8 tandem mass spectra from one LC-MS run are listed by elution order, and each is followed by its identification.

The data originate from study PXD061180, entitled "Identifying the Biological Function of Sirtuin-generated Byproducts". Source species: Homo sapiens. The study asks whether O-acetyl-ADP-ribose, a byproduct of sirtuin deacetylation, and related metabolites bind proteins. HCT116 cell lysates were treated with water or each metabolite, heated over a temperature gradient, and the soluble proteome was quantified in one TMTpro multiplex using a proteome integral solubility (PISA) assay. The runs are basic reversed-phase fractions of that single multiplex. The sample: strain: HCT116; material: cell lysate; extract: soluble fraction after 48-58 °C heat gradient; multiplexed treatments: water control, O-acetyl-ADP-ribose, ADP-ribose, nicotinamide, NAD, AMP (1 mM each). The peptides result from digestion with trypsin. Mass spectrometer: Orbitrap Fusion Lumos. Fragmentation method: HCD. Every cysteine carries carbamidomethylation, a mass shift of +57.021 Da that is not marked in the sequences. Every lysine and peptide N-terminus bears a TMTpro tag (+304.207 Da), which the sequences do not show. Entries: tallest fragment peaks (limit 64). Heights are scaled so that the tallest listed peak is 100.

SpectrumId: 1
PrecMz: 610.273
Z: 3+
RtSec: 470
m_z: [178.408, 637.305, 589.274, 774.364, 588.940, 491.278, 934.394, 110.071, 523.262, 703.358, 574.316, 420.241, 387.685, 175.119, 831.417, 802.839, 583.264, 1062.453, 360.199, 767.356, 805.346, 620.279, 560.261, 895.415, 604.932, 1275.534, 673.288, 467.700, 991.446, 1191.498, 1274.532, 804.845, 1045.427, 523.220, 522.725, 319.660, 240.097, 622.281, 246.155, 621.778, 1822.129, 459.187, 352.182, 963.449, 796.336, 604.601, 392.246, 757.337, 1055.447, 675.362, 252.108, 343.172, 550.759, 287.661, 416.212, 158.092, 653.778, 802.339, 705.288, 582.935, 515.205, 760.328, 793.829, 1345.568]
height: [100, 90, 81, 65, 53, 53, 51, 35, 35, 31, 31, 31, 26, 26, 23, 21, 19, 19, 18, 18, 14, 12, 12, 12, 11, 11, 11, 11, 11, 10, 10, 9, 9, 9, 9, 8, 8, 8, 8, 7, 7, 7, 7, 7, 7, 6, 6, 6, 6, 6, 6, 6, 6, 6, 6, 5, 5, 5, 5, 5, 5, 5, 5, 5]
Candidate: DAM[+15.9949]EQCHNYNAR
Certainty: high
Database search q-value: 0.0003 | Residues whose order the peaks leave open: none
Annotation: immonium H (110.07), y1-NH3 (158.09), y1 (175.12), y2 (246.16), internal HN (252.11), y3-NH3 (343.17), y3 (360.20), y6++ (387.69), a1 (392.25), b1 (420.24), y7-NH3++ (459.19), y7++ (467.70), b2 (491.28), y8-NH3++ (523.22), y4 (523.26), b3-CH4SO (574.32), p-CH4SO+++ (588.94), p-CH4SO+++ iso1 (589.27), p-NH3+++ (604.60), p-NH3+++ iso1 (604.93), y5-NH3 (620.28), y5 (637.31), b8++ (653.78), y11-CH4SO++ (673.29), b4-CH4SO (703.36), y11++ (705.29), y6-NH3 (757.34), b4 (767.36), y6 (774.36), b5-CH4SO (831.42), b5 (895.42), y7 (934.39), b6-CH4SO (991.45), y8-NH3 (1045.43), b6 (1055.45), y8 (1062.45), y9 (1191.50), y10-CH4SO (1274.53), y10-CH4SO iso1 (1275.53), y11-CH4SO (1345.57)

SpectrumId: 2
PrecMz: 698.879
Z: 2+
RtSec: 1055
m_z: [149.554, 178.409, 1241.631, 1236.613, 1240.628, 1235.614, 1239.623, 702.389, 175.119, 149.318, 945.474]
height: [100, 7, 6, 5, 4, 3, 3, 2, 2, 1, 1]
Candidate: FNEGVSNAVR
Certainty: fairly high
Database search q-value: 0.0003 | Residues whose order the peaks leave open: N2-E3, G4-V9
Annotation: y1 (175.12), y7 (702.39), y9 (945.47)

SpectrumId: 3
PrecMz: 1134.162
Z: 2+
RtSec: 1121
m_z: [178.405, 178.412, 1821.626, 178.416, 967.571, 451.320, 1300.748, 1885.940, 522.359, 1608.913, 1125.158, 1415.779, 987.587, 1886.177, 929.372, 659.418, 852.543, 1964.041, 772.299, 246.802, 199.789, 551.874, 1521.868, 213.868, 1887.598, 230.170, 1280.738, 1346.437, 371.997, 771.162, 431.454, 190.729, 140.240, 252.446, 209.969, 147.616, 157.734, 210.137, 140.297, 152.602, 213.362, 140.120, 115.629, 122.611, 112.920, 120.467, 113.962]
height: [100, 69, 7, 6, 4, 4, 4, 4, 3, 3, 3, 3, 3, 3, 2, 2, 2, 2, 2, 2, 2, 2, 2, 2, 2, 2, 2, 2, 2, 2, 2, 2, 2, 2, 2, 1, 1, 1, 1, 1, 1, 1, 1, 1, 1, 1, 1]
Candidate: KDDALELQSHAK
Certainty: fairly high
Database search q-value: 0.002 | Residues whose order the peaks leave open: K1-D2, A4-E6, L7-Q8
Annotation: y1 (451.32), y2 (522.36), y3 (659.42), b2 (852.54), b3 (967.57), y6 (987.59), p-H2O++ (1125.16), b6 (1280.74), y9 (1300.75), y10 (1415.78), b8 (1521.87), b9 (1608.91)

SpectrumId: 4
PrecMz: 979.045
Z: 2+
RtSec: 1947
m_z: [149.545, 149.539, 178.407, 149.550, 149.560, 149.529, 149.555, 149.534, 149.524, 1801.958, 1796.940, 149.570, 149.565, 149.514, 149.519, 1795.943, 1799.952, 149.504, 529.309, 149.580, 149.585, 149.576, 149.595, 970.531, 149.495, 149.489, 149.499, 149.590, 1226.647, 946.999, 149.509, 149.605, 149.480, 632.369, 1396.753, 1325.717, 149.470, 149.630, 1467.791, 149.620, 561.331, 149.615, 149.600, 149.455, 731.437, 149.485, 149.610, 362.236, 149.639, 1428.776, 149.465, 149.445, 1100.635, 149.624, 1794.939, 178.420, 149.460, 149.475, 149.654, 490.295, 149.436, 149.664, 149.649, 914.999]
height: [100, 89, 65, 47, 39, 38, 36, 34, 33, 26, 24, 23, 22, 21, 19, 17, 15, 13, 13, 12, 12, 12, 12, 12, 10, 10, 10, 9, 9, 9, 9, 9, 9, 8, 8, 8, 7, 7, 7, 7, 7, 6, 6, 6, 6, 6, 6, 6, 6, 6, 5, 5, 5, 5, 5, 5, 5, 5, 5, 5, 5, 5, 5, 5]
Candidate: GQAAVQQLQAEGLSPR
Certainty: fairly high
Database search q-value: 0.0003 | Residues whose order the peaks leave open: Q9-E11, G12-R16
Annotation: b1 (362.24), b2 (490.30), y5 (529.31), b3 (561.33), b4 (632.37), b5 (731.44), y9 (970.53), b8 (1100.64), y11 (1226.65), y12 (1325.72), y13 (1396.75), b11 (1428.78), y14 (1467.79)

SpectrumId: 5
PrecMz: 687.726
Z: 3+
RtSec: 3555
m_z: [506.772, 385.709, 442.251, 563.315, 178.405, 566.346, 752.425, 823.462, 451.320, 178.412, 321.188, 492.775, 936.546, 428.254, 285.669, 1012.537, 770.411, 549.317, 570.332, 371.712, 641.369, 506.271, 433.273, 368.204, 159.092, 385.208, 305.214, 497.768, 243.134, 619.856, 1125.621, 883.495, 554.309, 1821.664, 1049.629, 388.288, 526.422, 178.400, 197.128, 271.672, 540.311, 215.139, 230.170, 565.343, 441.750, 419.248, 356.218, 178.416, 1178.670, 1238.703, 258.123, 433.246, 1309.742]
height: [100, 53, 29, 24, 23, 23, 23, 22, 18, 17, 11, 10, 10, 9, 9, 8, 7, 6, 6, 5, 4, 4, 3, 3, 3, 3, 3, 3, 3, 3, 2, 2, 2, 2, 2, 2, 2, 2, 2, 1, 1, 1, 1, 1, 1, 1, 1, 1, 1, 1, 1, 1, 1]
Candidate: QHAEIEILAWDK
Certainty: high
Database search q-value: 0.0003 | Residues whose order the peaks leave open: none
Annotation: immonium W (159.09), internal EI-CO (215.14), internal EI (243.13), internal AW (258.12), b2++ (285.67), whole tag (305.21), b3++ (321.19), internal IEI (356.22), y3-NH3++ (368.20), b4++ (385.71), b5-H2O++ (433.25), b1 (433.27), b5++ (442.25), y1 (451.32), b6-H2O++ (497.77), b6++ (506.77), y2-NH3 (549.32), b7-H2O++ (554.31), b7++ (563.32), y2 (566.35), b2 (570.33), b8++ (619.86), b3 (641.37), y3 (752.43), b4 (770.41), y4 (823.46), b5 (883.50), y5 (936.55), b6 (1012.54), y6 (1049.63), b7 (1125.62), y7 (1178.67), b8 (1238.70), b9 (1309.74)

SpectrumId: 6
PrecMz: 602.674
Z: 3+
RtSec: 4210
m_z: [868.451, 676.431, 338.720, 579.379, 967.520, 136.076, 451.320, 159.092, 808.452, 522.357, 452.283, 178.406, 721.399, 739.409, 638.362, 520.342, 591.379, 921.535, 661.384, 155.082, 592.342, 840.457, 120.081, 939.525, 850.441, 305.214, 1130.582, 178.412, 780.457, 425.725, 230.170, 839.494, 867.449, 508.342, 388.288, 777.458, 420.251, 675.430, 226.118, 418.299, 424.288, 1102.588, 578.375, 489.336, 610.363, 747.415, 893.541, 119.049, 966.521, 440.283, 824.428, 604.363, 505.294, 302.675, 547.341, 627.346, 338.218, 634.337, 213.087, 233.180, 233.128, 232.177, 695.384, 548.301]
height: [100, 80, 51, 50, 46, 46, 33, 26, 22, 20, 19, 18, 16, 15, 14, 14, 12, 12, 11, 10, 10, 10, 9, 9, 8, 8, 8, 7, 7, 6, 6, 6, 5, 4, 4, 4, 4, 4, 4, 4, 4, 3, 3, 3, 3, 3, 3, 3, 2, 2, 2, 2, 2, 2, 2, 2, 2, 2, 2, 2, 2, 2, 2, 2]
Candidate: FWTEVYPGAK
Certainty: high
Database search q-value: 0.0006 | Residues whose order the peaks leave open: none
Annotation: immonium F (120.08), immonium Y (136.08), internal PG (155.08), immonium W (159.09), internal PGA (226.12), whole tag (305.21), y4++ (338.72), y5++ (420.25), a1 (424.29), y1 (451.32), b1 (452.28), y2 (522.36), y3 (579.38), a2 (610.36), b2 (638.36), y4 (676.43), b3-H2O (721.40), b3 (739.41), y5 (839.49), a4 (840.46), b4-H2O (850.44), b4 (868.45), y6-NH3 (921.54), a5 (939.53), b5 (967.52), a6 (1102.59), b6 (1130.58)

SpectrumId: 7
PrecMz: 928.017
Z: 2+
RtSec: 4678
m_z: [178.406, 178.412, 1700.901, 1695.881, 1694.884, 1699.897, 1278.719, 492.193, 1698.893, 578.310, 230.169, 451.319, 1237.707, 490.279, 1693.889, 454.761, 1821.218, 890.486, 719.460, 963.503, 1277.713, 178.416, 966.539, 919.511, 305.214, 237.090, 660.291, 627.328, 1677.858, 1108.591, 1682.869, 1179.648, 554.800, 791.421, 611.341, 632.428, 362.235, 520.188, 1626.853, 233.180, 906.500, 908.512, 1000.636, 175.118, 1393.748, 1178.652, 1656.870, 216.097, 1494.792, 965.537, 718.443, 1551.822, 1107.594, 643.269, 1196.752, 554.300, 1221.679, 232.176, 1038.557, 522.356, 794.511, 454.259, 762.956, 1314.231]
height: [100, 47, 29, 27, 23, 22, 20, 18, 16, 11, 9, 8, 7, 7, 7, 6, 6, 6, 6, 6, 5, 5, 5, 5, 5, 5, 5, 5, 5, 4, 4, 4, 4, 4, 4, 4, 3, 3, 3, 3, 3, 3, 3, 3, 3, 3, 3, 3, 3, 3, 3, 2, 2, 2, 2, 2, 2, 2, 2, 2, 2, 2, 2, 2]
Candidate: GTDVNVFNTILTTR
Certainty: fairly high
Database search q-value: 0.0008 | Residues whose order the peaks leave open: T2-D3, F7-T13
Annotation: y1 (175.12), whole tag (305.21), b1 (362.24), b3 (578.31), b5 (791.42), b6 (890.49), p-NH3++ (919.51), y8 (965.54), y10 (1178.65), y11 (1277.71)

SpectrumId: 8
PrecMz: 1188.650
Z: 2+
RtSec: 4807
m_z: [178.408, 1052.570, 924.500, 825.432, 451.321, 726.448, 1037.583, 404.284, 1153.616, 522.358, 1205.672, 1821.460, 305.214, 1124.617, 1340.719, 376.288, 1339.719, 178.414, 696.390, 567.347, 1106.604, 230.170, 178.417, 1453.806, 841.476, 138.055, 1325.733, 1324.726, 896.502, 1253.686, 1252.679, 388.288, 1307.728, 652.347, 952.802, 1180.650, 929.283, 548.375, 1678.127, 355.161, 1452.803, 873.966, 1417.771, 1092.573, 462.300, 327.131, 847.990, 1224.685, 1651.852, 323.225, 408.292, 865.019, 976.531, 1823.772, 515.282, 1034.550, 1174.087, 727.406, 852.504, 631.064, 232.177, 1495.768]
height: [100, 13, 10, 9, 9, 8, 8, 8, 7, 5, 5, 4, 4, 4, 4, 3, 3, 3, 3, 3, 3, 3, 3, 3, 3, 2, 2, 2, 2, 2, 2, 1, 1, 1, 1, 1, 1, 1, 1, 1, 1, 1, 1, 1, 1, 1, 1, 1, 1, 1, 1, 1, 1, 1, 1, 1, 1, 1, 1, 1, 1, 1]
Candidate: VYEEVLSVTPNDGFAK
Certainty: high
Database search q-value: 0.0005 | Residues whose order the peaks leave open: P10-N11, G13-F14
Annotation: whole tag (305.21), internal PND (327.13), a1 (376.29), b1 (404.28), y1 (451.32), y2 (522.36), b2 (567.35), b3 (696.39), y4 (726.45), b4 (825.43), y5 (841.48), a5 (896.50), b5 (924.50), y7-H2O (1034.55), b6 (1037.58), y7 (1052.57), b7-H2O (1106.60), b7 (1124.62), y8 (1153.62), b8-H2O (1205.67), y9 (1252.68), y9 iso1 (1253.69), b9 (1324.73), b9 iso1 (1325.73), y10 (1339.72), y10 iso1 (1340.72), y11 (1452.80)